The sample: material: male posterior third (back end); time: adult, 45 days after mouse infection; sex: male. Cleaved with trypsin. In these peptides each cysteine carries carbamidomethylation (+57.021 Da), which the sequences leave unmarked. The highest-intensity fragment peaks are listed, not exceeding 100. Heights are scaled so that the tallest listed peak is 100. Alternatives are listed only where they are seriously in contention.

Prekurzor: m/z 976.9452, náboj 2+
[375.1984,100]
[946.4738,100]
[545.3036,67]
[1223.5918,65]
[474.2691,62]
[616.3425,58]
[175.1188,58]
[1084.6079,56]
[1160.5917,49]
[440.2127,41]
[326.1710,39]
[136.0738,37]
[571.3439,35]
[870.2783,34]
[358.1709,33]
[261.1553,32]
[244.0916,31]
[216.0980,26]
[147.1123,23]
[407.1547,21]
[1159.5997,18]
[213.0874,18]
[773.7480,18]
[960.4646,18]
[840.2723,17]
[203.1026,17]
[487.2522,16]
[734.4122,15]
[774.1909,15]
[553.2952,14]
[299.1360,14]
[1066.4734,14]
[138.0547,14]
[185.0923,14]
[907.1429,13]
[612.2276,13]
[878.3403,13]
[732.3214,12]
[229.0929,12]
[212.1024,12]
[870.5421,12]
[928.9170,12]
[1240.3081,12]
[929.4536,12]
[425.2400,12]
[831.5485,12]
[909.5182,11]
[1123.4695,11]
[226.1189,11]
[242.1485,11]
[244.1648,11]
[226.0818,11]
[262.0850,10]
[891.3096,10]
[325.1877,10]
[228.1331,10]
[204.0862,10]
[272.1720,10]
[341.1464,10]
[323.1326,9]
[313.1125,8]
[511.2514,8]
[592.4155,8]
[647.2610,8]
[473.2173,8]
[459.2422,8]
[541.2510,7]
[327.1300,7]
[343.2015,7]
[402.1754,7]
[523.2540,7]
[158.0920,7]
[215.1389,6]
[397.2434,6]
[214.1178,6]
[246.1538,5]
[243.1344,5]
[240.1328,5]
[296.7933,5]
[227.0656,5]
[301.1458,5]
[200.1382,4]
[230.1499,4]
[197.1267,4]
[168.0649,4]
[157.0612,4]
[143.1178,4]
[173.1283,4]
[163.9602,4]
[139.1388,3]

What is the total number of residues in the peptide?
A total of 18 residues.

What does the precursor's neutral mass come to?
From (m/z − 1.00728) × 2 we get 1951.876 Da.

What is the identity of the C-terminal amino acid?
Residue: lysine (K).

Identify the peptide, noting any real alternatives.
TTNESNM[Oxidation]NVGCLAAVNNK - 0.99

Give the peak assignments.
mz,ion
147.11,y(1)
185.09,b(2)-H2O
203.10,b(2)
242.15,internal AAV
261.16,y(2)
299.14,b(3)-H2O
358.17,y(3)-NH3
375.20,y(3)
474.27,y(4)
545.30,y(5)
616.34,y(6)
647.26,b(6)
891.31,b(8)-NH3
929.45,y(9)-NH3
946.47,y(9)
1159.60,y(11)

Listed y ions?
y1, y2, y3, y4, y5, y6, y9 and y11.

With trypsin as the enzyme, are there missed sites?
None were missed.